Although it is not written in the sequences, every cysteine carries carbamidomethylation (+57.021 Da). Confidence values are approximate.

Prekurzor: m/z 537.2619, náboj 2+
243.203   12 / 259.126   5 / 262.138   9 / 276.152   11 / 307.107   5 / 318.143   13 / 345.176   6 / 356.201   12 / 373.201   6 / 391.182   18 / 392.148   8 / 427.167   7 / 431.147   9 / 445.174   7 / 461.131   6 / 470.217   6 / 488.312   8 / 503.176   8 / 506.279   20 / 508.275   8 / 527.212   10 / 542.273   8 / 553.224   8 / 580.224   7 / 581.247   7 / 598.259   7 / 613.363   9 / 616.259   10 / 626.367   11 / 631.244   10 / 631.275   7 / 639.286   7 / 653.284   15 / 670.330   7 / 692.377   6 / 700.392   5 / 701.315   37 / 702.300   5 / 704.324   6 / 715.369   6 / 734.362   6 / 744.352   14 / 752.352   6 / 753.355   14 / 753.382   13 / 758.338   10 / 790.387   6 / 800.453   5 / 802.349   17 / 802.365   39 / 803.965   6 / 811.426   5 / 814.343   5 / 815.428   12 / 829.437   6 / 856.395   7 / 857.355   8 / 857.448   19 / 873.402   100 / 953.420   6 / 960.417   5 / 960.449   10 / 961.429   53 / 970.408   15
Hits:
1. LSATYFDEK, 99%
Mods: none | Formula: C49H72N10O17 | Theoretical neutral mass: 1072.5077 Da | Precursor error: +1.4 ppm | Cleavages seen: 6 of 8 | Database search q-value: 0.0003 | Observed mass: 1072.509 Da
Fragment matches:
243.203   12 = unassigned / 259.126   5 = y2-NH3 / 262.138   9 = unassigned / 276.152   11 = y2 / 307.107   5 = unassigned / 318.143   13 = unassigned / 345.176   6 = unassigned / 356.201   12 = unassigned / 373.201   6 = b4 / 391.182   18 = y3 / 392.148   8 = internal FDE / 427.167   7 = unassigned / 431.147   9 = unassigned / 445.174   7 = unassigned / 461.131   6 = unassigned / 470.217   6 = unassigned / 488.312   8 = unassigned / 503.176   8 = unassigned / 506.279   20 = unassigned / 508.275   8 = unassigned / 527.212   10 = internal TYFD / 542.273   8 = unassigned / 553.224   8 = unassigned / 580.224   7 = unassigned / 581.247   7 = unassigned / 598.259   7 = unassigned / 613.363   9 = unassigned / 616.259   10 = unassigned / 626.367   11 = unassigned / 631.244   10 = unassigned / 631.275   7 = unassigned / 639.286   7 = unassigned / 653.284   15 = unassigned / 670.330   7 = unassigned / 692.377   6 = unassigned / 700.392   5 = unassigned / 701.315   37 = y5 / 702.300   5 = unassigned / 704.324   6 = unassigned / 715.369   6 = unassigned / 734.362   6 = unassigned / 744.352   14 = unassigned / 752.352   6 = unassigned / 753.355   14 = unassigned / 753.382   13 = unassigned / 758.338   10 = unassigned / 790.387   6 = unassigned / 800.453   5 = unassigned / 802.349   17 = unassigned / 802.365   39 = y6 / 803.965   6 = unassigned / 811.426   5 = unassigned / 814.343   5 = unassigned / 815.428   12 = unassigned / 829.437   6 = unassigned / 856.395   7 = unassigned / 857.355   8 = unassigned / 857.448   19 = unassigned / 873.402   100 = y7 / 953.420   6 = unassigned / 960.417   5 = y8 / 960.449   10 = unassigned / 961.429   53 = unassigned / 970.408   15 = unassigned

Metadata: This sample is of Flavobacterium johnsoniae origin. Experimental condition: medium: CYE medium. Proteins were digested with trypsin. Instrument used: timsTOF Pro.